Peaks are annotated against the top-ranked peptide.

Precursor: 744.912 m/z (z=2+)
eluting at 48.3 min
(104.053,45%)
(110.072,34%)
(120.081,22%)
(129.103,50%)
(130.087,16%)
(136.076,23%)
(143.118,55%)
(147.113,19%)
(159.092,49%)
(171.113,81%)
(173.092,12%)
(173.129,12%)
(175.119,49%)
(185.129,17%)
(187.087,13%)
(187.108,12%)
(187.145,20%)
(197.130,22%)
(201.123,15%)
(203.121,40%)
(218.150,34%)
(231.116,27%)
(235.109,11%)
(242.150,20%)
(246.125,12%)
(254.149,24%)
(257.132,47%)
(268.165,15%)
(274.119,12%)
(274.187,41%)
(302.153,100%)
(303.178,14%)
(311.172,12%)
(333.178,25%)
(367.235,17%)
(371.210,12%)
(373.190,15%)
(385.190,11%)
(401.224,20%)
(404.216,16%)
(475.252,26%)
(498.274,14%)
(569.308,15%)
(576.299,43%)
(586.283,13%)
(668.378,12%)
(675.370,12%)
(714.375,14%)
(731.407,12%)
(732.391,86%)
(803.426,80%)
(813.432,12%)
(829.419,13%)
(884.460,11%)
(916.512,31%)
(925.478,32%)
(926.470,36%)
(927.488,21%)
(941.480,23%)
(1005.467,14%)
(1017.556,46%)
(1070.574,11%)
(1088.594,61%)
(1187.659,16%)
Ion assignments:
y_1 +K: 147.11
y_2 +A: 218.15
y_3 +D: 333.18
y_4 +A: 404.22
y_5 +A: 475.25
y_6 +T: 576.30
y_7 +V: 675.37
y_8 +G: 732.39
y_9 +A: 803.43
y_10 +L: 916.51
y_11 +T: 1017.56
y_12 +A: 1088.59
y_13 +V: 1187.66
b_2 +AV: 171.11
b_3 +M: 302.15
b_4 +V: 401.22
y_1-H2O: 129.10
y_1-NH3: 130.09
y_2-NH3: 201.12
y_8-H2O: 714.38
y_12-H2O: 1070.57
b_7-H2O: 668.38
a_2: 143.12
internal-AT: 173.09
internal-LA: 185.13
internal-VM-CO: 203.12
internal-VM: 231.12
internal-LAG: 242.15
imm M: 104.05
Rank 1: AVMVATLAGVTAADAK (prob. 0.99)
Modifications: none
Formula: C64H113N17O21S
Explained intensity: 59%
Backbone bonds with an ion: 14 of 15
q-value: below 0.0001
Measured neutral mass: 1487.809 Da

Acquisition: The sample analysed here came from Streptomyces peucetius subsp. caesius. The sample was digested using trypsin. Which instrument and fragmentation? Q Exactive HF and HCD.